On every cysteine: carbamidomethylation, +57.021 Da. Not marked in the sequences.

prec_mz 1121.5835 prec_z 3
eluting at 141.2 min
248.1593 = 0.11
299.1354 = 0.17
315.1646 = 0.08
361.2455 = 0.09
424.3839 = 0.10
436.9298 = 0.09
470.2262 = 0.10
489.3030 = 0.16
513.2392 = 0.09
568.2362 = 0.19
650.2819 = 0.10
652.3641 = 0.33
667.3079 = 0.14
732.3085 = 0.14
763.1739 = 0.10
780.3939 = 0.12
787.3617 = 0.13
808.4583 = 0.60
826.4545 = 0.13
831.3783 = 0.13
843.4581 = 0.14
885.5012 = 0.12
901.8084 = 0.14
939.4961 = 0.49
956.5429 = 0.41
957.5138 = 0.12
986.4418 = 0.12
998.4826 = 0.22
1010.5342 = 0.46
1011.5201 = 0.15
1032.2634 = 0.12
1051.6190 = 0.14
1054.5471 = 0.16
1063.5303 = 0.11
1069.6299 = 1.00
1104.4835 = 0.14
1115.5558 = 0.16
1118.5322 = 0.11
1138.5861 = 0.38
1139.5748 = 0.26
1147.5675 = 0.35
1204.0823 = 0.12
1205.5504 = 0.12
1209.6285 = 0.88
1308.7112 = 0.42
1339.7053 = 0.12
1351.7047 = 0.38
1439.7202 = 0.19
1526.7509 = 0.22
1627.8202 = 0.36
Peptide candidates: {"LAKDSNTILLPSNPGDVTSMVAQAMGVYGALTK": "99%"}
Mods: none
Chemical formula: C146H244N38O48S2
Monoisotopic mass: 3361.7262 Da
Explained intensity: 68%
Protein's organism: Homo sapiens
Order not fixed by the main ion series: L1-N6, T7-I8, P11-N13, P14-V17, G26-V27, G29-A30, T32-K33
Annotated peaks: 1069.6299 b10; 1209.6285 y12; 808.4583 y8; 939.4961 y9; 1010.5342 y10; 1308.7112 y13; 956.5429 b9; 1138.5861 y11; 1627.8202 y16; 1147.5675 y23^2; 652.3641 y6; 998.4826 y20^2; 1526.7509 y15; 568.2362 internal-PSNPGD; 1439.7202 y14; 299.1354 internal-PSN; 489.3030 y5; 843.4581 b8; 1051.6190 b10-H2O; 1204.0823 y24^2; 248.1593 y2; 470.2262 internal-PGDVT; 361.2455 y3; 315.1646 b6^2

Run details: Organisms in this study: Homo sapiens and Mus musculus. Proteins were subjected to digestion with trypsin. Acquisition was done on Q Exactive.